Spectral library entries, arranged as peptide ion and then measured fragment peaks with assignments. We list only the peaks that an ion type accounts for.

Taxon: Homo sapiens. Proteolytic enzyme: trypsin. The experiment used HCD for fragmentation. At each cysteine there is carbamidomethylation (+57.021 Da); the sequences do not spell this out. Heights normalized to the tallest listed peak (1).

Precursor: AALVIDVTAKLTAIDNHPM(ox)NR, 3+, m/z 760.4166
143.082, 0.132 [b2];
185.166, 0.146 [int(LV-CO)];
213.161, 0.110 [int(LV)];
256.168, 1.000 [b3];
327.242, 0.267 [a4];
355.237, 0.405 [b4];
469.256, 0.224 [y4-CH4SO];
533.255, 0.493 [y4];
649.326, 0.144 [y11^2];
670.311, 0.119 [y5];
675.364, 0.274 [y18^3];
713.058, 0.141 [y19^3];
713.379, 0.281 [y12^2];
720.364, 0.116 [y6-CH4SO];
748.889, 0.163 [y13^2];
767.422, 0.131 [y14-CH4SO^2];
784.361, 0.166 [y6];
799.414, 0.453 [y14^2];
816.954, 0.089 [y15-CH4SO^2];
835.385, 0.105 [y7-CH4SO];
848.949, 0.223 [y15^2];
874.465, 0.236 [y16-CH4SO^2];
899.387, 0.187 [y7];
906.465, 0.633 [y16^2];
931.007, 0.318 [y17-CH4SO^2];
963.007, 0.956 [y17^2];
980.536, 0.133 [y18-CH4SO^2];
1012.540, 0.341 [y18^2];
1019.512, 0.125 [y9-CH4SO];
1083.510, 0.137 [y9];
1120.560, 0.131 [y10-CH4SO];
1184.564, 0.223 [y10];
1233.641, 0.112 [y11-CH4SO];
1297.639, 0.187 [y11]
Confidence: confident, 99%

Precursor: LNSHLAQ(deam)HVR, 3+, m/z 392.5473
110.072, 0.551 [H immonium];
175.119, 0.400 [y1];
206.126, 0.178 [y3^2];
223.155, 0.075 [int(HL-CO)];
225.099, 0.472 [int(SH)];
228.134, 0.074 [b2];
251.150, 0.220 [int(HL)];
274.188, 0.118 [y2];
338.184, 0.194 [int(SHL)];
339.142, 0.204 [int(NSH)];
362.705, 0.079 [y6^2];
386.874, 0.118 [p-NH3^3];
411.246, 0.378 [y3];
431.239, 0.691 [y7^2];
452.227, 0.118 [b4];
474.756, 0.413 [y8^2];
522.277, 0.108 [y4-H2O];
522.771, 0.207 [y9-H2O^2];
523.263, 0.400 [y4-NH3];
531.779, 0.581 [y9^2];
540.293, 0.227 [y4];
611.328, 1.000 [y5];
724.414, 0.906 [y6]
Confidence: confident, 99%

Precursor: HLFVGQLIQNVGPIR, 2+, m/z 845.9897
110.072, 0.467 [H immonium];
120.081, 0.115 [F immonium];
175.118, 0.118 [y1];
223.155, 0.479 [a2];
242.149, 0.062 [int(QL)];
251.150, 1.000 [b2];
380.206, 0.626 [b3-H2O];
398.218, 0.122 [b3];
442.274, 0.101 [y4];
497.287, 0.078 [b4];
682.366, 0.069 [b6];
783.435, 0.127 [y7];
896.526, 0.137 [y8];
1009.605, 0.127 [y9];
1194.692, 0.562 [y11];
1293.757, 0.290 [y12];
1440.836, 0.659 [y13]
Confidence: confident, 99%